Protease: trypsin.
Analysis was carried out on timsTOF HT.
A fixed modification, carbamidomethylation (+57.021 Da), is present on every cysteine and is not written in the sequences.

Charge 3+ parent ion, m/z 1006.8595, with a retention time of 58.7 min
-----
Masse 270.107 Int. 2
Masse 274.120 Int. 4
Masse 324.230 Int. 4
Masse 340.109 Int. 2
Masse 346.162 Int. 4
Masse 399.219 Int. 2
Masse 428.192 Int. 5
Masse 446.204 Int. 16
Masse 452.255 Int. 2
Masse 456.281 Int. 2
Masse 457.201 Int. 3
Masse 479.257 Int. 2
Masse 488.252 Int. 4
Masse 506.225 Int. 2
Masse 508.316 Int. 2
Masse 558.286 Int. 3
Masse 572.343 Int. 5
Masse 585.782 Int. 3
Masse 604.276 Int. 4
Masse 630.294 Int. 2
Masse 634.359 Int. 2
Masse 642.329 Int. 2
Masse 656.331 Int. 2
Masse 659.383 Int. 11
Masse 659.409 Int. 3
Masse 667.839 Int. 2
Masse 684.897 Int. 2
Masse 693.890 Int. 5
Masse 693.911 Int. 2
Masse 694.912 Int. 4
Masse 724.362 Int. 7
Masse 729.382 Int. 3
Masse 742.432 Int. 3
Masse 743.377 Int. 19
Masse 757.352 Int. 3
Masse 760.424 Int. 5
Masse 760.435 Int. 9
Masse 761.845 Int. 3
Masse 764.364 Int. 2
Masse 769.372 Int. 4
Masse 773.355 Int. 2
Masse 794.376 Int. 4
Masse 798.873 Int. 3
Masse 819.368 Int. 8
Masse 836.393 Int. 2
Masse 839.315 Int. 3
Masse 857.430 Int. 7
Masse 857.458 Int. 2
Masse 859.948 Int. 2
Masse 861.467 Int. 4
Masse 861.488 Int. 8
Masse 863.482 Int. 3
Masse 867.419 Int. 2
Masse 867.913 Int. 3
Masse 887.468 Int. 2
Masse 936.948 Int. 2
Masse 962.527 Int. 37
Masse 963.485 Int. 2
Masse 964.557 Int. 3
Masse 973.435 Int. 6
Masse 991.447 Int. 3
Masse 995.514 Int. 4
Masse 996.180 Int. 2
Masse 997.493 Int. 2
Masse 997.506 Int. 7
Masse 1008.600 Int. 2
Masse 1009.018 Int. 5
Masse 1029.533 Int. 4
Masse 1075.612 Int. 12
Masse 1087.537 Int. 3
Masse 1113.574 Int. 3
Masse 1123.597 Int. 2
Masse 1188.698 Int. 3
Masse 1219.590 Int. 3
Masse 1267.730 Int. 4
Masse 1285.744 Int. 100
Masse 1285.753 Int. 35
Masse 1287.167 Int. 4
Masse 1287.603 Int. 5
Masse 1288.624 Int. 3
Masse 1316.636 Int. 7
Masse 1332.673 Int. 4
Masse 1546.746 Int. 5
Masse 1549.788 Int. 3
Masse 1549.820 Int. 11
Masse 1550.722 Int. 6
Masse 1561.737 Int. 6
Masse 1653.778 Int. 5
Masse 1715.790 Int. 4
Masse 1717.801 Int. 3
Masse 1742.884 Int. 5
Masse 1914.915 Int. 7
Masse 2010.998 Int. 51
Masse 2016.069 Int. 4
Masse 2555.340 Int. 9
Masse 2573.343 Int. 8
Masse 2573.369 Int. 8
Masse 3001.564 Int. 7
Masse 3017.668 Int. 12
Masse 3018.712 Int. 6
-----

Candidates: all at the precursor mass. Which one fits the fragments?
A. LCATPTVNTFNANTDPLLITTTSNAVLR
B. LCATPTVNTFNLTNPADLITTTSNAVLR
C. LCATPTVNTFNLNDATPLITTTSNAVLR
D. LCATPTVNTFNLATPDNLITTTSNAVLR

Best fit: C
The counts of b and y ions that match are 15 for A, 15 for B, 18 for C and 15 for D.

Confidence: almost certain
Assigned peaks:
y5	572.343
y6	659.383
y7	760.435
y8	861.488
y9	962.527
y10	1075.612
y11	1188.698
y12	1285.744
y13 2+	693.911
y24	2573.369
y24 2+	1287.167
b2	274.120
b4	446.204
b7	743.377
b8	857.430
b11	1219.590
b12	1332.673
b14	1561.737
y7-H2O	742.432
y12-H2O	1267.730
y13-H2O 2+	684.897
y24-H2O	2555.340
b4-H2O	428.192
b10-H2O	1087.537
b16-H2O	1715.790
int. PLI	324.230